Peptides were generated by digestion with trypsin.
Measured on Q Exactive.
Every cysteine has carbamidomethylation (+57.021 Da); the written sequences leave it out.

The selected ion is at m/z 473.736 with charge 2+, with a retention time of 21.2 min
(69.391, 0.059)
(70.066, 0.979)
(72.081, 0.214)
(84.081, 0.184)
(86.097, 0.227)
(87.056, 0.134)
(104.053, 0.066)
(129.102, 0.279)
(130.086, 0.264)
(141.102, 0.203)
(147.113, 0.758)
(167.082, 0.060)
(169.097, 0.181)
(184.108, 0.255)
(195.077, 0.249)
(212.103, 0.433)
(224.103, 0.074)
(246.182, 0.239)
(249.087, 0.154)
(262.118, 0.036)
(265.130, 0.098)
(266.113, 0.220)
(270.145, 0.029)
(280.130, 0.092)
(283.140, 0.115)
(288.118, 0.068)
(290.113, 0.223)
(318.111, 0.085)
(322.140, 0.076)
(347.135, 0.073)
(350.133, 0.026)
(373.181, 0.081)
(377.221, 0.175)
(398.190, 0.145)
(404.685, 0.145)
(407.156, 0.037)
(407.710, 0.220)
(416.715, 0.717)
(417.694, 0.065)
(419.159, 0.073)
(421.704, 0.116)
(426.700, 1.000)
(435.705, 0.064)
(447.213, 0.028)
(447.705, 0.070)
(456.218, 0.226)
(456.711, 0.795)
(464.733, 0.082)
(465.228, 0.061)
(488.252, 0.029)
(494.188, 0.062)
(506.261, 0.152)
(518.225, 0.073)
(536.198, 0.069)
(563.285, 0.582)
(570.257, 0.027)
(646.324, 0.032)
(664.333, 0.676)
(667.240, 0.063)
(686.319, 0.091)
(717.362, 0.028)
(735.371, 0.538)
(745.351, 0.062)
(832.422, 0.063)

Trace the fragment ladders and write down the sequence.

The neutral mass of the precursor (m/z 473.736, 2+) is 945.457 Da.

y ions, from the C-terminus, starting at water plus a proton (19.018):
y1 147.113: +128.095 = K
y2 246.182: +99.069 = V
y3 377.221: +131.039 = M
y4 506.261: +129.040 = E
y5 563.285: +57.024 = G
y6 664.333: +101.048 = T
y7 735.371: +71.038 = A
y8 832.422: +97.051 = P
Gap between the last y ion and the whole peptide (MH+): 114.04 = N

The b-ion series, read from the N-terminus, with a start of 1.007 (one proton):
b2 212.103: +211.096 = a gap (could be N + P, in either order)
b3 283.140: +71.037 = A

The peptide matched here is NPATGEMVK; its mass is calculated as 945.459 Da.

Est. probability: 0.99
Peak identities: imm. P at 70.07, imm. V at 72.08, imm. K-NH3 at 84.08, a1 at 87.06, imm. M at 104.05, y1-H2O at 129.10, y1-NH3 at 130.09, PA-CO internal at 141.10, y1 at 147.11, PA internal at 169.10, a2 at 184.11, b2-NH3 at 195.08, b2 at 212.10, y2 at 246.18, b3-H2O at 265.13, b3-NH3 at 266.11, PAT internal at 270.15, b3 at 283.14, TGE internal at 288.12, GEM internal at 318.11, y3 at 377.22, y8-H2O++ at 407.71, y8++ at 416.72, TGEM internal at 419.16, prec-H2O++ at 464.73, prec-NH3++ at 465.23, y4-H2O at 488.25, y4 at 506.26, y5 at 563.29, y6-H2O at 646.32, y6 at 664.33, y7-H2O at 717.36, y7 at 735.37, y8 at 832.42